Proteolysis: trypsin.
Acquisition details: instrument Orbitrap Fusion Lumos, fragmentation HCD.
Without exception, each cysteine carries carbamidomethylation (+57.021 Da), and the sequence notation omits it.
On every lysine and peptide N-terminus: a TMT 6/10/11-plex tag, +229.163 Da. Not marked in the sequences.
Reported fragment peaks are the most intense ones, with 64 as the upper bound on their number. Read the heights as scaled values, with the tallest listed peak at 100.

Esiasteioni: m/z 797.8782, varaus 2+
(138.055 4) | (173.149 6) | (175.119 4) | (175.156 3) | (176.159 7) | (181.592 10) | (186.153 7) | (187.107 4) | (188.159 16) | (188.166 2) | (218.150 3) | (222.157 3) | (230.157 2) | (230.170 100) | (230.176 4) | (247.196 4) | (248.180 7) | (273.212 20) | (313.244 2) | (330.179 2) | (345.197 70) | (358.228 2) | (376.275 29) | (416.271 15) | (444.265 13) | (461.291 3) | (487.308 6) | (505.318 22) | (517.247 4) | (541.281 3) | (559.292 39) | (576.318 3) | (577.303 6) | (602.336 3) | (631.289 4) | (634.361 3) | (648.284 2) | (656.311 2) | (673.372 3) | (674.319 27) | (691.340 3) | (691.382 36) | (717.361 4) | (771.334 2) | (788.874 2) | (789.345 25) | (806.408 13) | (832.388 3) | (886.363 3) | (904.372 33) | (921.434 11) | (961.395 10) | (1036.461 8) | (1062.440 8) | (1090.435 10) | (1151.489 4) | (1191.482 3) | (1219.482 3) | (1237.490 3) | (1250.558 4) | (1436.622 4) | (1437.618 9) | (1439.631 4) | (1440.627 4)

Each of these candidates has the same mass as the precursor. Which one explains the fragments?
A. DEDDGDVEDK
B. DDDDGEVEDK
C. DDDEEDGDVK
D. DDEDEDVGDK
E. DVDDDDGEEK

It is E, DVDDDDGEEK. b and y ion matches: 4 for A, 4 for B, 4 for C, 4 for D and 18 for E.

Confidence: 0.99
Assignments:
  230.170 intact tag
  345.197 b1
  559.292 b3
  691.382 y4
  904.372 b6
  376.275 y1
  674.319 b4
  789.345 b5
  505.318 y2
  416.271 a2
  806.408 y5
  444.265 b2
  921.434 y6
  1090.435 b8
  961.395 b7
  1062.440 a8
  1036.461 y7
  487.308 y2-18
  1250.558 y9
  1151.489 y8
  634.361 y3
  1191.482 a9
  886.363 b6-18
  1219.482 b9
  673.372 y4-18
  541.281 b3-18
  771.334 b5-18
  656.311 b4-18
  788.874 precursor-18(2+)